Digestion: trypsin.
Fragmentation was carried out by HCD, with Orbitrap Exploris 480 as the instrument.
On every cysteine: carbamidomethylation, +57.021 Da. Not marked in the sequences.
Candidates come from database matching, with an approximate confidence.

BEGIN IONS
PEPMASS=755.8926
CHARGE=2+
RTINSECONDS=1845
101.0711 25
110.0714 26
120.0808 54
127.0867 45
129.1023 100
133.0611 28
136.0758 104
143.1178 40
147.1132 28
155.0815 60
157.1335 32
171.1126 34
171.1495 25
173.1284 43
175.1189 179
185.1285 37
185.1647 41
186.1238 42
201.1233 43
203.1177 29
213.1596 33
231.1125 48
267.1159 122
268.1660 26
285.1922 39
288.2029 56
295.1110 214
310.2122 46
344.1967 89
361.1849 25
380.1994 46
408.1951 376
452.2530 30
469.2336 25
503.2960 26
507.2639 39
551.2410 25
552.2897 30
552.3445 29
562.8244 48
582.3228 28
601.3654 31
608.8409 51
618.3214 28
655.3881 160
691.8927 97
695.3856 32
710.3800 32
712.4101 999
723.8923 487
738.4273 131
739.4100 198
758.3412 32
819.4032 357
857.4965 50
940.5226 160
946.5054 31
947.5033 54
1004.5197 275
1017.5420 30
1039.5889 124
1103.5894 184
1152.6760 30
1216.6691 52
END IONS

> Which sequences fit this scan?
M[Oxidation]FIVGKPTIM[Oxidation]GER, high, 99%

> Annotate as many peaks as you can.
723.8923 -> parent-CH4SO++, 408.1951 -> b3, 819.4032 -> y7, 1004.5197 -> y9, 295.1110 -> b2, 1103.5894 -> y10, 175.1189 -> y1, 940.5226 -> y9-CH4SO, 1039.5889 -> y10-CH4SO, 267.1159 -> a2, 344.1967 -> b3-CH4SO, 947.5033 -> y8, 120.0808 -> immonium F, 1216.6691 -> y11, 608.8409 -> y11++, 231.1125 -> b2-CH4SO, 380.1994 -> a3, 507.2639 -> b4, 285.1922 -> int. VGK, 1152.6760 -> y11-CH4SO, 361.1849 -> y3

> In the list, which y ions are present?
y1, y3, y7, y8, y9, y10 and y11.

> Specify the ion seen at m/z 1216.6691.
Ion: y11. m/z: 1216.6691. Corresponds to the last 11 residues (IVGKPTIMGER), charge 1+.